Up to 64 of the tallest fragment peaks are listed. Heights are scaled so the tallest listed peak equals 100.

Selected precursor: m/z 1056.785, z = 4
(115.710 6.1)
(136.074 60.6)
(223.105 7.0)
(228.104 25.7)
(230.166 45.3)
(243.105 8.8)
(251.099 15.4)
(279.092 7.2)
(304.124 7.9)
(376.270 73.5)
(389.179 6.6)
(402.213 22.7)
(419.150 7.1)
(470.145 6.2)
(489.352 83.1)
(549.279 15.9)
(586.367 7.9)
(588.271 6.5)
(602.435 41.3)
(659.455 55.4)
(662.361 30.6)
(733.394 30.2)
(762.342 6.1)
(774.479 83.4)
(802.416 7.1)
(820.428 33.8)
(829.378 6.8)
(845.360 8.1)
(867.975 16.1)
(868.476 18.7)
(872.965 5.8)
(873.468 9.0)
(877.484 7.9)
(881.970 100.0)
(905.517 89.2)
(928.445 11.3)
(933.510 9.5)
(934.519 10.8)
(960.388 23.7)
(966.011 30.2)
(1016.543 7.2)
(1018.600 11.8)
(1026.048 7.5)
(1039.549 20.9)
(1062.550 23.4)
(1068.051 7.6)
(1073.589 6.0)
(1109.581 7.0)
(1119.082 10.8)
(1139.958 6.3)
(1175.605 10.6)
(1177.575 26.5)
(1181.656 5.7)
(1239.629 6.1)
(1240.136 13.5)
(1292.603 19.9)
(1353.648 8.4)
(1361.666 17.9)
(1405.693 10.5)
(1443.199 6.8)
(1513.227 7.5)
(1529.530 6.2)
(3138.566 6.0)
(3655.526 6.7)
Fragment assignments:
881.970	b12++
905.517	y6
774.479	y5
489.352	y2
376.270	y1
136.074	immonium Y
659.455	y4
230.166	cleaved tag
602.435	y3
820.428	b6
662.361	b4
966.011	b14++
733.394	b5
1177.575	b9
1062.550	b8
402.213	b2
1039.549	b15++
1292.603	b10
1361.666	b21++
549.279	b3
251.099	int SY
1240.136	b19++ isotope
1018.600	y7
934.519	b7 isotope
1175.605	b18++
1405.693	b11
933.510	b7
873.468	b12-H2O++ isotope
243.105	int NQ
586.367	int DIK(+229.16)
1068.051	b16++
1513.227	b24-H2O++
279.092	int DY
802.416	b6-H2O
223.105	int SY-CO
1109.581	b17-H2O++
1443.199	b22++
588.271	int PAFGTN
1239.629	b19++
872.965	b12-H2O++
1181.656	y8
Peptide matches:
* (+229.16)-GDFLASLEN(+0.98)DIK(+229.16)PAFGTNQEDYASYIMN(+0.98)GIIK(+229.16) (confidence 99%)
Calculated mass: 4223.1593 Da; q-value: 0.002; Protein: Vesicle-fusing ATPase (Nsf, P46460); Residues: 478-509; Residues the ladder does not order: G1-D2, P13-A14, T17-N18, E20-D21, A23-S24

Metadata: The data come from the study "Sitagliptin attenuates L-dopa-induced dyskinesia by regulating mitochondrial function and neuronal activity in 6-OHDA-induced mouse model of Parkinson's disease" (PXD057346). Origin (species): Mus musculus. Striatal proteins digested on S-Trap with trypsin/LysC, TMT 11-plex labelled, pooled, high-pH reversed-phase fractionated into 24 fractions; nanoLC on C18 with Orbitrap Exploris 240 plus FAIMS Pro (CV -45/-60), HCD MS/MS. Proteolytic enzyme: trypsin. Instrument: Orbitrap Exploris 240, HCD.